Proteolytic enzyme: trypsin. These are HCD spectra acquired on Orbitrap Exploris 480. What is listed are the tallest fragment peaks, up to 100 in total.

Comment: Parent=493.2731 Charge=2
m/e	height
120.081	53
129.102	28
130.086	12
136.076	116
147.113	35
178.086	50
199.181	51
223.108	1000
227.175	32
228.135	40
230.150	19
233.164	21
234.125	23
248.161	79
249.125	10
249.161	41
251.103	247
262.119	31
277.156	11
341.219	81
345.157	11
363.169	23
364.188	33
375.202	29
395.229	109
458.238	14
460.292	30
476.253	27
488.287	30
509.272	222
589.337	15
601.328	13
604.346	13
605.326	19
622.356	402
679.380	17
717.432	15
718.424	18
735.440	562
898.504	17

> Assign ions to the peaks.
147.113  y1 +K
248.161  y2 +T
395.229  y3 +F
509.272  y4 +N
622.356  y5 +I
735.440  y6 +I
898.504  y7 +Y
251.103  b2 +SY
364.188  b3 +I
129.102  y1-18
130.086  y1-17
230.150  y2-18
604.346  y5-18
605.326  y5-17
717.432  y6-18
223.108  a2
199.181  internal II-28
227.175  internal II
228.135  internal IN
234.125  internal NF-28
249.125  internal FT
249.161  internal YI-28
262.119  internal NF
277.156  internal YI
341.219  internal IIN
345.157  internal NFT-18
363.169  internal NFT
375.202  internal INF
476.253  internal INFT
488.287  internal IINF
120.081  imm. F
136.076  imm. Y

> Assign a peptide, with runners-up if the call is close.
1. SYIINFTK (99%)